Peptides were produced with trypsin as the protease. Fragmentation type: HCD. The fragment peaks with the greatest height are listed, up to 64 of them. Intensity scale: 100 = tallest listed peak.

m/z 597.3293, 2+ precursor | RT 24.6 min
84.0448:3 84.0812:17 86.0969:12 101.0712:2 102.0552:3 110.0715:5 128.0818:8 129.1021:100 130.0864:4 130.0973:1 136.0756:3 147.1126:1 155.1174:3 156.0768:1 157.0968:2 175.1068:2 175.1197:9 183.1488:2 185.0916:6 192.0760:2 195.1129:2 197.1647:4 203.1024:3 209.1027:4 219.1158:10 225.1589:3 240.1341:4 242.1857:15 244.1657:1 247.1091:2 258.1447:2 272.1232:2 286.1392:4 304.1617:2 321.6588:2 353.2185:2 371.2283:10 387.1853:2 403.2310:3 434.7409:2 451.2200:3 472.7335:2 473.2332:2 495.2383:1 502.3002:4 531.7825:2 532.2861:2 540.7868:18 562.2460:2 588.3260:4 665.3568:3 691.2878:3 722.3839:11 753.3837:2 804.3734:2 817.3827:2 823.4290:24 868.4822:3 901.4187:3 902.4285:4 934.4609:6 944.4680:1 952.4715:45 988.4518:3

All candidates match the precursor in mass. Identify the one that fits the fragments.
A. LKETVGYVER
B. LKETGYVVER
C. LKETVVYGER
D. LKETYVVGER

Answer B: LKETGYVVER.

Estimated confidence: secure
Peak identities: 84.04 (imm(E-H2O)), 84.08 (imm(K-NH3)), 86.10 (imm(L/I)), 102.06 (imm(E)), 136.08 (imm(Y)), 175.12 (y1+), 225.16 (b2-NH3+), 240.13 (internal-KE-H2O), 242.19 (b2+), 258.14 (internal-KE), 304.16 (y2+), 353.22 (b3-H2O+), 371.23 (b3+), 403.23 (y3+), 502.30 (y4+), 531.78 (y9-H2O++), 532.29 (y9-H2O++ iso1), 540.79 (y9++), 588.33 (p-H2O++), 665.36 (y5+), 722.38 (y6+), 823.43 (y7+), 934.46 (y8-H2O+), 952.47 (y8+)